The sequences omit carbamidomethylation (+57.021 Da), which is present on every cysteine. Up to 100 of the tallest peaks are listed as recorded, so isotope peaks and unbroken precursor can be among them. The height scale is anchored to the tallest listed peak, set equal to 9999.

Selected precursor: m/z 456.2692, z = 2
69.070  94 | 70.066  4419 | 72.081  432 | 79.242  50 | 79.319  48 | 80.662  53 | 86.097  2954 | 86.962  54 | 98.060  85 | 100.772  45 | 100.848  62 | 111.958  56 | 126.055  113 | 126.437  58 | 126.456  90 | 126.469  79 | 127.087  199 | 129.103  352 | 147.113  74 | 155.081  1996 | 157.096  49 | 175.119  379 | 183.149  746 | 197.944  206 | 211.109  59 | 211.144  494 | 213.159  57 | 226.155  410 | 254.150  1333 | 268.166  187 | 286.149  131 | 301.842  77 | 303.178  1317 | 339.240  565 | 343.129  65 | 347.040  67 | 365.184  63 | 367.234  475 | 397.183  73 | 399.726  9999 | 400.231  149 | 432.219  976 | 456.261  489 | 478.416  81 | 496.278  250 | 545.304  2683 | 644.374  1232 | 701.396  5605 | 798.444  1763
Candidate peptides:
1) IPGVIEQR (very high)
Modifications: none; Calculated monoisotopic mass: 910.5236 Da; Precursor error: +0.3 ppm; Cleavages seen: 7 of 7; Protein match: Nucleoporin-interacting protein NIC96 (SMACR_02409, A0A8S8ZKL7); Protein positions: 897-904
Peak annotations:
| m/z | ion |
|---|---|
| 70.066 | imm(P) |
| 72.081 | imm(V) |
| 86.097 | imm(L/I) |
| 127.087 | int PG-CO |
| 129.103 | int GV-CO |
| 155.081 | int PG |
| 157.096 | int GV |
| 175.119 | y1 |
| 183.149 | a2 |
| 211.144 | b2 |
| 213.159 | int VI |
| 254.150 | int PGV |
| 268.166 | b3 |
| 286.149 | y2-NH3 |
| 303.178 | y2 |
| 339.240 | a4 |
| 367.234 | b4 |
| 399.726 | y7++ |
| 400.231 | y7++ M+1 |
| 432.219 | y3 |
| 496.278 | int PGVIE |
| 545.304 | y4 |
| 644.374 | y5 |
| 701.396 | y6 |
| 798.444 | y7 |

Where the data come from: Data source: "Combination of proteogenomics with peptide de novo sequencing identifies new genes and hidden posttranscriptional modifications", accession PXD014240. Sampled organism(s): Sordaria macrospora. The sample: strain: R19027 (wild type); genotype: wild type; genome: PRJNA391581; material: mycelium; time: 7 days; medium: BMM liquid medium; method: trypsin digestion, pH 8. Enzyme used for proteolysis: trypsin.